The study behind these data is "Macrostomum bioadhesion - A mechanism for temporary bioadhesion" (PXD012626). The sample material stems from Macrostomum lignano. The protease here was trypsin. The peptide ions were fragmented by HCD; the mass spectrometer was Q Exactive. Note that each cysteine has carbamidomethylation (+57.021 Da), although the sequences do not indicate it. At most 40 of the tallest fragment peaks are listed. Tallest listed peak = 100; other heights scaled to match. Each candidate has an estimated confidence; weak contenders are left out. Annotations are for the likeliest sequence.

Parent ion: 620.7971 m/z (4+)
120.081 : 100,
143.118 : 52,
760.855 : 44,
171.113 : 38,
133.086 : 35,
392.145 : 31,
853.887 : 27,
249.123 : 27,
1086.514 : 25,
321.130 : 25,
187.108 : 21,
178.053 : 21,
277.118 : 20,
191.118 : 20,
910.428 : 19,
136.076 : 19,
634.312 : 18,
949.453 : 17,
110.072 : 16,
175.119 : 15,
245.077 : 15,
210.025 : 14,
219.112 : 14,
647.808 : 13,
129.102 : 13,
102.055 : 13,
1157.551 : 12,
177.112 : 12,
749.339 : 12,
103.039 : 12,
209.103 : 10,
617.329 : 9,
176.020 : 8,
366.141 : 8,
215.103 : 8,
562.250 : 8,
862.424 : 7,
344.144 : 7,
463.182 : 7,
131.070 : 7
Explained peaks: 102.055 imm E | 110.072 imm H | 120.081 imm F | 143.118 a2 | 171.113 b2 | 175.119 y1 | 187.108 int DV-CO | 191.118 int AF-CO | 209.103 int HA | 215.103 int DV | 219.112 int AF | 245.077 int ED | 249.123 int FE-CO | 277.118 int FE | 344.144 int EDV | 392.145 int FED | 463.182 int AFED | 562.250 b5 | 634.312 y4 | 647.808 y10++ | 749.339 y5 | 760.855 y12++ | 853.887 y14++ | 862.424 y6 | 910.428 y15++ | 949.453 y7 | 1086.514 y8 | 1157.551 y9
Proposed sequence: VAFEDVLGEPEHAHSIDCLWR 99%
Formula: C110H162N30O34S
Theoretical neutral mass: 2479.1590 Da
Precursor error: +0.1 ppm
Share of listed intensity explained: 77%
Precursor neutral mass: 2479.159 Da